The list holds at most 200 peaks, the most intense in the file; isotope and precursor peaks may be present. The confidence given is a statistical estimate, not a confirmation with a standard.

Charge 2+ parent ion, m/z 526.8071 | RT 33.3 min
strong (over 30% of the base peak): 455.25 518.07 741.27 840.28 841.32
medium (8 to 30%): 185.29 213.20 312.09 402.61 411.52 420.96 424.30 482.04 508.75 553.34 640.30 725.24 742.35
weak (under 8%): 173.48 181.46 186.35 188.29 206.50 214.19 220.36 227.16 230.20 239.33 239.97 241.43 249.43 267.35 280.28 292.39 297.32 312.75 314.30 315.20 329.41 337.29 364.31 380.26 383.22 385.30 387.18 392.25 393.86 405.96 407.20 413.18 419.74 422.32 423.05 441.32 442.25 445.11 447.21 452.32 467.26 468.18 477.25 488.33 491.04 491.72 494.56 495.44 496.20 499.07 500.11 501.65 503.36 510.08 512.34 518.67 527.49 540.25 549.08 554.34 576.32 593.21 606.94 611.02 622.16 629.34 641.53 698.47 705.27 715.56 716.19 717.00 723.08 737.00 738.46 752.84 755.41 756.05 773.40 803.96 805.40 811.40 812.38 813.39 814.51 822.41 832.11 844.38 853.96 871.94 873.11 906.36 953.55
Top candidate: VIVTSESGVR(+6)
Confidence: 99%
Mods: a heavy SILAC label on R10 | Calculated monoisotopic mass: 1051.5969 Da | Backbone bonds with an ion: 7 of 9 | Species: Mus musculus
Ion assignments: 337.29 = y3, 424.30 = y4, 553.34 = y5, 640.30 = y6, 741.27 = y7, 840.28 = y8, 420.96 = y8++, 953.55 = y9, 213.20 = b2, 312.09 = b3, 629.34 = b6, 407.20 = y4-NH3, 822.41 = y8-H2O, 755.41 = b8-H2O, 185.29 = a2, 518.07 = precursor-H2O++, 554.34 = y5 13C, 742.35 = y7 13C, 841.32 = y8 13C

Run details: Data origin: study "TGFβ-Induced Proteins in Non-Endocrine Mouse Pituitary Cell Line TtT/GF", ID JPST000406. Source species: Mus musculus. The study asks which proteins are induced by TGFβ in the mouse pituitary cell line TtT/GF, which has folliculostellate and pericyte-like properties. SILAC was used: vehicle-treated cells in light medium were mixed with heavy-labelled cells treated with TGFβ or with the TGFβ receptor I inhibitor SB431542, in three experiments, with fractionated samples measured twice. The sample: strain: TtT/GF; material: cultured cells; silac mix: vehicle (light) and SB431542 TGFβ receptor I inhibitor (heavy); fraction: fraction 11. Peptides were generated by digestion with trypsin. Instrument | LTQ Orbitrap. Fragment m/z values are accurate only to about 0.5.